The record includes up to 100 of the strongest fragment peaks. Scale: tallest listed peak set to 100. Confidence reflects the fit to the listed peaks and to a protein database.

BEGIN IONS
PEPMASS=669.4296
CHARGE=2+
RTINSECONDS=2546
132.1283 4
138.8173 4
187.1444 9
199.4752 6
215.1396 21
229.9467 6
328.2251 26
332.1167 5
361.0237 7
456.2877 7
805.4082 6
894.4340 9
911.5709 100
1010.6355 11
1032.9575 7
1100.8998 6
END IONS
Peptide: TLLVPSAVVLLGR, probability 90%
Molecular formula: C62H112N16O16
Precursor error: +0.3 ppm
Share of listed intensity explained: 74%
Organism: Ferrimicrobium acidiphilum
Neutral mass: 1336.845 Da
Assignments: a2 (187.1444) | b2 (215.1396) | b3 (328.2251) | y9^2 (456.2877) | y9 (911.5709) | y10 (1010.6355)

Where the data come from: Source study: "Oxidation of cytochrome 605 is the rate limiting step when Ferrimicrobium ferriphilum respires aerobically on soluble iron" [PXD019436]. The sample was taken from Ferrimicrobium acidiphilum DSM 19497. For digestion, trypsin was used. Setup: Orbitrap Fusion, HCD.